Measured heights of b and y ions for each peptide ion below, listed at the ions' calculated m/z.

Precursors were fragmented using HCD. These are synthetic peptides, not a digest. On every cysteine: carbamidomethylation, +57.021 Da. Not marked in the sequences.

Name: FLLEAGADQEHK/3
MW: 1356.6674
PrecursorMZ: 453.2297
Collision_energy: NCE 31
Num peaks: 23
147.113 47 y1
207.111 2 y3++
261.160 64 b2
271.140 6 y4++
284.172 33 y2
328.654 3 y5++
364.172 13 y6++
374.244 2 b3
392.683 21 y7++
413.214 15 y3
428.201 47 y8++
492.723 15 y9++
503.286 1 b4
541.273 18 y4
549.265 34 y10++
574.324 3 b5
605.807 7 y11++
606.288 8 b11++
656.300 36 y5
727.337 18 y6
784.358 54 y7
855.396 100 y8
984.438 21 y9

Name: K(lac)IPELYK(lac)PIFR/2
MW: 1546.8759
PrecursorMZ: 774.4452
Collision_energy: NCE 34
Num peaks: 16
175.119 9 y1
314.207 6 b2
322.187 2 y2
366.724 1 y5++
411.260 1 b3
435.271 1 y3
504.797 1 y7++
532.324 22 y4
540.303 2 b4
617.845 8 y9++
732.440 13 y5
895.504 22 y6
1008.588 31 y7
1137.630 14 y8
1234.683 100 y9
1347.767 1 y10

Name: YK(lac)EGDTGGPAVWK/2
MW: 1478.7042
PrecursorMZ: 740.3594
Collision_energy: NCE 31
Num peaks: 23
147.113 34 y1
333.192 67 y2
364.187 74 b2
408.224 4 y8++
412.177 4 b7++
432.261 14 y3
493.229 16 b3
503.298 5 y4
550.251 4 b4
600.350 19 y5
657.372 11 y6
658.828 8 y12++
665.278 3 b5
714.393 34 y7
766.325 6 b6
815.441 20 y8
823.347 2 b7
880.368 5 b8
930.468 9 y9
987.489 69 y10
1048.458 9 b10
1116.532 100 y11
1316.648 9 y12

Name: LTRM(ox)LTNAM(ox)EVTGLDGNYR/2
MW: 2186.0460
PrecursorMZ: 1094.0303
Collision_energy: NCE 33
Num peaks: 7
175.119 100 y1
215.139 16 b2
338.182 66 y2
794.379 30 y7
895.427 54 y8
994.495 28 y9
1123.538 34 y10

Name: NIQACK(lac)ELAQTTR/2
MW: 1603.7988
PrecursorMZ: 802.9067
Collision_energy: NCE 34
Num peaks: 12
175.119 43 y1
228.134 59 b2
276.167 17 y2
356.193 51 b3
377.214 33 y3
427.230 17 b4
505.273 47 y4
509.780 3 y8++
576.310 71 y5
689.394 69 y6
818.437 100 y7
1018.553 74 y8

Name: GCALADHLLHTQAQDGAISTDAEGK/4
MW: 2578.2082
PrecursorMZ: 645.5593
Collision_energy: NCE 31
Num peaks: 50
147.113 24 y1
167.092 1 y3++
204.134 29 y2
218.059 26 b2
260.124 1 y5++
289.096 12 b3
310.648 3 y6++
333.177 10 y3
354.164 5 y7++
397.198 6 b11+++
402.181 8 b4
404.214 22 y4
410.706 3 y8++
476.239 1 b9++
506.249 1 b14+++
519.241 25 y5
532.249 1 y11++
543.589 1 y16+++
544.591 4 b15+++
563.599 1 b16+++
588.245 2 b6
595.293 2 b11++
620.289 41 y6
659.322 16 b12++
694.841 15 b13++
707.321 100 y7
725.304 3 b7
758.870 10 b14++
764.380 1 y22+++
814.879 2 y16++
816.383 13 b15++
820.405 19 y8
838.388 4 b8
841.403 2 y24+++
844.894 57 b16++
871.421 11 y17++
880.413 65 b17++
891.442 3 y9
936.955 2 b18++
948.463 1 y10
951.472 8 b9
1063.490 2 y11
1088.508 6 b21++
1088.531 6 b10
1089.525 3 y21++
1189.578 3 b11
1262.586 1 y13
1317.637 2 b12
1388.674 1 b13
1516.733 1 b14

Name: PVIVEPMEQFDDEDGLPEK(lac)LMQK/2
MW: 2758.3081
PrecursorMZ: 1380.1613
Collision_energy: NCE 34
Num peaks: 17
147.113 4 y1
197.128 97 b2
275.171 11 y2
310.213 75 b3
406.212 21 y3
409.281 32 b4
519.296 17 y4
538.324 21 b5
719.412 13 y5
945.507 100 y7
1111.503 8 y18++
1115.613 21 y9
1230.640 12 y10
1359.682 9 y11
1474.709 7 y12
1589.736 9 y13
1736.805 11 y14